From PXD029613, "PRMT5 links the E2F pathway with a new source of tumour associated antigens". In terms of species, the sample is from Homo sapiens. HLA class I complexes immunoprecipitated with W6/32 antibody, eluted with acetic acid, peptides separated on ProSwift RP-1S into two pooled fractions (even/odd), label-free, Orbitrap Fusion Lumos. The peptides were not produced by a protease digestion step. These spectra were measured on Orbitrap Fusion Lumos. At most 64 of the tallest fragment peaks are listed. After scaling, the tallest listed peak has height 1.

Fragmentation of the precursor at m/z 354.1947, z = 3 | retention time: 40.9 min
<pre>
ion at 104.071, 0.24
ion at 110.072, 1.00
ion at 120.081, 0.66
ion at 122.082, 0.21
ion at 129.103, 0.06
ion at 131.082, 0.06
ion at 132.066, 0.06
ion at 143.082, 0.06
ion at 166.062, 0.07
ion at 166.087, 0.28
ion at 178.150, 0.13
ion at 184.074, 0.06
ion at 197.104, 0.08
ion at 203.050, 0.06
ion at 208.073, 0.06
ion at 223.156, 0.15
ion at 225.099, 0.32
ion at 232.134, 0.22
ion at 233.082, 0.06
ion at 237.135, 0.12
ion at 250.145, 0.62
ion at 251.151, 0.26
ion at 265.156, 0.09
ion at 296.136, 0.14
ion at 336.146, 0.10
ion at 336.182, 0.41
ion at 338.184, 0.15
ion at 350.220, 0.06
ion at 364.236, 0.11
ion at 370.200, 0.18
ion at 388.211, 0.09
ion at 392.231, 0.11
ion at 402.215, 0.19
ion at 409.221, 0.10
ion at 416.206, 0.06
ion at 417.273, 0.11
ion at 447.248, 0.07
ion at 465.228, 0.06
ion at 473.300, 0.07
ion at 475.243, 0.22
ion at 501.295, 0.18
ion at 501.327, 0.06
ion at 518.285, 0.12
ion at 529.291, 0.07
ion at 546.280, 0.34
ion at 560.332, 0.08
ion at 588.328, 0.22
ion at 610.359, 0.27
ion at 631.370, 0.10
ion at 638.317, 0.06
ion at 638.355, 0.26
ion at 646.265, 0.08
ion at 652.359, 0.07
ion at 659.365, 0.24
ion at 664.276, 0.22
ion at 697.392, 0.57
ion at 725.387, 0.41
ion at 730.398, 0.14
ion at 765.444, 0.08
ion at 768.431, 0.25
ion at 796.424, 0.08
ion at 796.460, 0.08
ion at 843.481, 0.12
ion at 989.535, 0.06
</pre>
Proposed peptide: ASHLHIHVF - high, 99%
Mods: none
Error: +0.8 ppm
Protein: Choline/ethanolaminephosphotransferase 1 (CEPT1, Q9Y6K0)
Organism: Homo sapiens
Measured neutral mass: 1059.562 Da
Stretches of unproven order: S2-H3
Peaks accounted for:
<pre>
ion at 104.071, 0.24 [unknown]
ion at 110.072, 1.00 [immonium H]
ion at 120.081, 0.66 [immonium F]
ion at 122.082, 0.21 [unknown]
ion at 129.103, 0.06 [unknown]
ion at 131.082, 0.06 [a2]
ion at 132.066, 0.06 [unknown]
ion at 143.082, 0.06 [unknown]
ion at 166.062, 0.07 [unknown]
ion at 166.087, 0.28 [y1]
ion at 178.150, 0.13 [unknown]
ion at 184.074, 0.06 [unknown]
ion at 197.104, 0.08 [unknown]
ion at 203.050, 0.06 [unknown]
ion at 208.073, 0.06 [unknown]
ion at 223.156, 0.15 [unknown]
ion at 225.099, 0.32 [unknown]
ion at 232.134, 0.22 [unknown]
ion at 233.082, 0.06 [unknown]
ion at 237.135, 0.12 [unknown]
ion at 250.145, 0.62 [unknown]
ion at 251.151, 0.26 [unknown]
ion at 265.156, 0.09 [y2]
ion at 296.136, 0.14 [b3]
ion at 336.146, 0.10 [unknown]
ion at 336.182, 0.41 [unknown]
ion at 338.184, 0.15 [internal SHL]
ion at 350.220, 0.06 [internal IHV]
ion at 364.236, 0.11 [internal LHI]
ion at 370.200, 0.18 [unknown]
ion at 388.211, 0.09 [internal HLH]
ion at 392.231, 0.11 [unknown]
ion at 402.215, 0.19 [y3]
ion at 409.221, 0.10 [b4]
ion at 416.206, 0.06 [unknown]
ion at 417.273, 0.11 [unknown]
ion at 447.248, 0.07 [unknown]
ion at 465.228, 0.06 [unknown]
ion at 473.300, 0.07 [unknown]
ion at 475.243, 0.22 [internal SHLH]
ion at 501.295, 0.18 [internal HLHI]
ion at 501.327, 0.06 [unknown]
ion at 518.285, 0.12 [a5]
ion at 529.291, 0.07 [unknown]
ion at 546.280, 0.34 [b5]
ion at 560.332, 0.08 [unknown]
ion at 588.328, 0.22 [unknown]
ion at 610.359, 0.27 [unknown]
ion at 631.370, 0.10 [a6]
ion at 638.317, 0.06 [unknown]
ion at 638.355, 0.26 [unknown]
ion at 646.265, 0.08 [unknown]
ion at 652.359, 0.07 [y5]
ion at 659.365, 0.24 [b6]
ion at 664.276, 0.22 [unknown]
ion at 697.392, 0.57 [unknown]
ion at 725.387, 0.41 [unknown]
ion at 730.398, 0.14 [unknown]
ion at 765.444, 0.08 [y6]
ion at 768.431, 0.25 [a7]
ion at 796.424, 0.08 [b7]
ion at 796.460, 0.08 [unknown]
ion at 843.481, 0.12 [unknown]
ion at 989.535, 0.06 [y8]
</pre>